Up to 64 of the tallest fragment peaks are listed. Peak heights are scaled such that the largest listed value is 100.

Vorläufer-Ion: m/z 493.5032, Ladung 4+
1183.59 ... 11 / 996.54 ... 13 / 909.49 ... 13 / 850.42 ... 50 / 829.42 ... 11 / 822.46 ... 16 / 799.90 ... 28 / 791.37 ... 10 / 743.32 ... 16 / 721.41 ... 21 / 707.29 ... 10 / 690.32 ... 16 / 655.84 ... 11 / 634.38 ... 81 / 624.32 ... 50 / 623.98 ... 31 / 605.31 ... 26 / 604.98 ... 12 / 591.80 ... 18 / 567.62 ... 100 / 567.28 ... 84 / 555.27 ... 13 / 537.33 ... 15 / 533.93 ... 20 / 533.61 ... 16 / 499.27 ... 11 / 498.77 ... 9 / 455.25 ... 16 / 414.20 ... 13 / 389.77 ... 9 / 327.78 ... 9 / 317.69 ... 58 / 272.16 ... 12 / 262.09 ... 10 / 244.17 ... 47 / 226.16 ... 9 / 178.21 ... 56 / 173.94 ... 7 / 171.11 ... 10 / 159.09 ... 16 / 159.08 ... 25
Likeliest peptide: TGITC[Carbamidomethyl]QKWSSTSPHRPK, 99%
Matched intensity: 78%; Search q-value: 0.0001; Protein match: Plasminogen (PLG, A0A5F7ZJ53); Protein positions: 120-136; Observed mass: 1969.984 Da
Marked peaks: 567.62 y(14)+++ isotope, 567.28 y(14)+++, 634.38 y(5)+, 317.69 y(5)++, 624.32 y(16)+++ isotope, 850.42 y(14)++, 244.17 y(2)+, 623.98 y(16)+++, 799.90 y(13)++, 605.31 y(15)+++ isotope, 159.08 b(2)+, 721.41 y(6)+, 591.80 y(10)++, 822.46 y(7)+, 455.25 y(8)++, 533.61 y(13)+++, 159.09 W immonium, 537.33 y(4)+, 909.49 y(8)+, 996.54 y(9)+, 272.16 b(3)+, 604.98 y(15)+++, 262.09 TC[Carbamidomethyl] internal, 171.11 GI internal, 498.77 y(9)++, 226.16 y(2)-H2O+

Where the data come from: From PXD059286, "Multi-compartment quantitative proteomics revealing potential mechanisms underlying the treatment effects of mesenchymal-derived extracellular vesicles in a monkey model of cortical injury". Derived from Macaca mulatta. Recorded for this sample: material: depleted plasma; health: cortical injury of primary motor cortex; time: 14 days after injury (before second infusion). Protease for the digest: trypsin. Precursors were fragmented using HCD; instrument: Orbitrap Fusion Lumos.